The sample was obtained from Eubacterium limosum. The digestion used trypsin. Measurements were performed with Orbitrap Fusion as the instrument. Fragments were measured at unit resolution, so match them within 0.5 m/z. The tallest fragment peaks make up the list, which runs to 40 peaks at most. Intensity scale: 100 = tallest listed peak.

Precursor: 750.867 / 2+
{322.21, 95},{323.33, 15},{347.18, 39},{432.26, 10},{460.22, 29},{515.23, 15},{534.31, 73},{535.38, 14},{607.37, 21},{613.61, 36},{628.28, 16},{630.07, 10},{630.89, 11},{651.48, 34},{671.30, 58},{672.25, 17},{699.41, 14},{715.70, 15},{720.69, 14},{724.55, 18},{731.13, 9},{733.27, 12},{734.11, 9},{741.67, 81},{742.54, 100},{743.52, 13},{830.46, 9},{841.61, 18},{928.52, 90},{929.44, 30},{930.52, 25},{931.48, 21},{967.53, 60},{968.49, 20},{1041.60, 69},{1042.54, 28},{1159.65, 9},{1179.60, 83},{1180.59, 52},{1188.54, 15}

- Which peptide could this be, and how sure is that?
  C(cam)DAIISVAHPDFR [99%]

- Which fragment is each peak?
  y2 (322.21); b3 (347.18); a4 (432.26); b4 (460.22); y4 (534.31); y4 13C (535.38); y11++ (613.61); y5 (671.30); y5 13C (672.25); prec-H2O++ (741.67); b8 (830.46); y7 (841.61); y8 (928.52); y8 13C (929.44); b9 (967.53); b9 13C (968.49); y9 (1041.60); y9 13C (1042.54); b11 (1179.60); b11 13C (1180.59)